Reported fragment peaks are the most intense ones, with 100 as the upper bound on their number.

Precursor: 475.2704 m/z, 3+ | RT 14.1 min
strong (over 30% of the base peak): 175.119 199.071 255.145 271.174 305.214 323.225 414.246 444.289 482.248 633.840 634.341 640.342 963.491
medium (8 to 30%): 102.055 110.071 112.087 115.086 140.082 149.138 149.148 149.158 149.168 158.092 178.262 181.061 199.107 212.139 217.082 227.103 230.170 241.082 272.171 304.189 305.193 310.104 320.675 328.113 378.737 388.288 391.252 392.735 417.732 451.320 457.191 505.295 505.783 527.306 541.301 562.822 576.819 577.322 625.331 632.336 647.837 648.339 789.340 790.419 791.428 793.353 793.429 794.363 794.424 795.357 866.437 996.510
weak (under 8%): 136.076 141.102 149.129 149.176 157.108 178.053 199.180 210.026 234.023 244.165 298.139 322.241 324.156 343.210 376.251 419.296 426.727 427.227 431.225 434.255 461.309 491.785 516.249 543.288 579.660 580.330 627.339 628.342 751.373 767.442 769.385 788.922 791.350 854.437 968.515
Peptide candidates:
1. (+304.21)-RPPEPEAAPR | firm, 99%
Modified residues: a TMTpro tag on the N-terminus
Formula: C56[13C]7H103N17[15N]2O18
Mass error: -0.7 ppm
Share of listed intensity explained: 37%
Cleavages seen: 9 of 9
Measured neutral mass: 1422.789 Da
Order not shown by the fragments: none
Fragment annotation:
175.119  y1
272.171  y2
343.210  y3
414.246  y4
543.288  y5
640.342  y6
320.675  y6++
769.385  y7
866.437  y8
963.491  y9
482.248  y9++
392.735  b4++
505.783  b6++
541.301  b7++
576.819  b8++
157.108  y1-H2O
158.092  y1-NH3
255.145  y2-NH3
751.373  y7-H2O
271.174  b2-NH3++
767.442  b4-NH3
298.139  int(PEA)
324.156  int(PPE)
102.055  E immonium
112.087  R-NH3 immonium
305.214  cleaved tag
577.322  b8++ isotope

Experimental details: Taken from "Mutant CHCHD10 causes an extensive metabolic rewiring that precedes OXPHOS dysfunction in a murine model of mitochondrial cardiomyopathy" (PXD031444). The sample material stems from Mus musculus. The sample: material: heart. The sample was digested using trypsin. Instrument: Orbitrap Fusion Lumos, HCD.